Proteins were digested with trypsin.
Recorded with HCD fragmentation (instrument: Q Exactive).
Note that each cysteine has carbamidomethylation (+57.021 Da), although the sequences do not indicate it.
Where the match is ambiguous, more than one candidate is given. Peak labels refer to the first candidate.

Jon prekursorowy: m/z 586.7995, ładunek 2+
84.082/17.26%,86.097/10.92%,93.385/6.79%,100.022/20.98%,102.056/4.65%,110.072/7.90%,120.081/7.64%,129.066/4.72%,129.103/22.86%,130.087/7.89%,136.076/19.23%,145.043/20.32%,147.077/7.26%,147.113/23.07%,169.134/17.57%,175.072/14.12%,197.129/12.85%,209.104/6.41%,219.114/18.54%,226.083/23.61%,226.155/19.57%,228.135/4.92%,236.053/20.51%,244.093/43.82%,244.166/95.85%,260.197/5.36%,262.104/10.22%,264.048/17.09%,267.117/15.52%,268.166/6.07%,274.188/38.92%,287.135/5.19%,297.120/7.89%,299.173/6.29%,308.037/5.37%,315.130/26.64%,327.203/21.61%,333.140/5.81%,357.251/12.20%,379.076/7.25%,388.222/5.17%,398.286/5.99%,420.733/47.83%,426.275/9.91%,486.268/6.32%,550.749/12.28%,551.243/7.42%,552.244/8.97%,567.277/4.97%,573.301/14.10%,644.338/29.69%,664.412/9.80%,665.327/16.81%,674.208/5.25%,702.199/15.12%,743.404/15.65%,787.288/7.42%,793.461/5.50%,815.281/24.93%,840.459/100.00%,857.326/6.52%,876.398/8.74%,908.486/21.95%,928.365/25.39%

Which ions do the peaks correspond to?
mz,ion
147.077,a2
175.072,b2
244.093,b3-H2O
262.104,b3
268.166,int. APV
274.188,y2
315.130,b4-H2O
333.140,b4
420.733,y8 2+
486.268,y4
567.277,int. PVASPN[Deamidated]
573.301,y5
644.338,y6
743.404,y7
840.459,y8

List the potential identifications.
SSSAPVASPN[Deamidated]VR [very strong, 99%]

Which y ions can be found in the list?
y2, y4, y5, y6, y7 and y8.

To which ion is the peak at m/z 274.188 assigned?
The signal at m/z 274.188 corresponds to y2, namely the last 2 residues (VR), charge 1+.

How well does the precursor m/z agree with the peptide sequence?
Calculated m/z: 586.7989; error: +1.0 ppm.